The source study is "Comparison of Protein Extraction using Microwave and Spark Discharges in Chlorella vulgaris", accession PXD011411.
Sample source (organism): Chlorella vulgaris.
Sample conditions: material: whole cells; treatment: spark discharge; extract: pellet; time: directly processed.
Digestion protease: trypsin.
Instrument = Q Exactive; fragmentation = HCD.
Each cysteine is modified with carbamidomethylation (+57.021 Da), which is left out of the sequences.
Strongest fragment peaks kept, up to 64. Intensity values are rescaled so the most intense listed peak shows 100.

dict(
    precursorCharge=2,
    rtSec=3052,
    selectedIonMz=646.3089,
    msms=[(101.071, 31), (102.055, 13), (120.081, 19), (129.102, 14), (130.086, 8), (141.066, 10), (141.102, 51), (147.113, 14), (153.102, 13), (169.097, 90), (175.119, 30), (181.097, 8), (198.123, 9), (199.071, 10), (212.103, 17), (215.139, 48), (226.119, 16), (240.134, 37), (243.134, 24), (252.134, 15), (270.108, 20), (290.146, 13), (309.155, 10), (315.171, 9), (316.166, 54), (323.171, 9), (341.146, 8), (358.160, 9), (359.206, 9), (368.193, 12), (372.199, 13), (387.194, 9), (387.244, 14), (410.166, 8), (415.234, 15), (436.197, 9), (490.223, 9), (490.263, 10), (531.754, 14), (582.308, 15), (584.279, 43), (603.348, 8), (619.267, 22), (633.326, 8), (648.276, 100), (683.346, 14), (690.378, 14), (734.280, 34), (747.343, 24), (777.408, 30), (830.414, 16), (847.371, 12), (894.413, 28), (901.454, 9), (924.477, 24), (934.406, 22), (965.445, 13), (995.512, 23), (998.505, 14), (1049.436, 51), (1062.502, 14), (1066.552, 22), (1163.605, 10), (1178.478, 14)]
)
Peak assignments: y1 = 175.119 | y3 = 436.197 | y5 = 648.276 | y6 = 747.343 | y7 = 894.413 | y8 = 965.445 | y9 = 1062.502 | y9++ = 531.754 | y3-CH4SO = 372.199 | y5-CH4SO = 584.279 | y6-CH4SO = 683.346 | y7-CH4SO = 830.414 | y8-CH4SO = 901.454 | y9-CH4SO = 998.505 | b2-H2O = 141.066 | b3-H2O = 212.103 | b4-H2O = 309.155 | int(APA) = 240.134 | int(PAF) = 316.166 | int(PAFV) = 415.234 | Imm-F = 120.081
Plausible peptides: {"ASAPAFVPDM(ox)NR": "firm"}
Chemical formula: C55H86N16O18S
Precursor error: +0.4 ppm
Cleavages seen: 7 of 11
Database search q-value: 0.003
Taxon: Chlorella vulgaris
Measured neutral mass: 1290.603 Da
Cleavage: one end was not made by the enzyme
Order taken from the database: A1-A3, P8-D9, M10-N11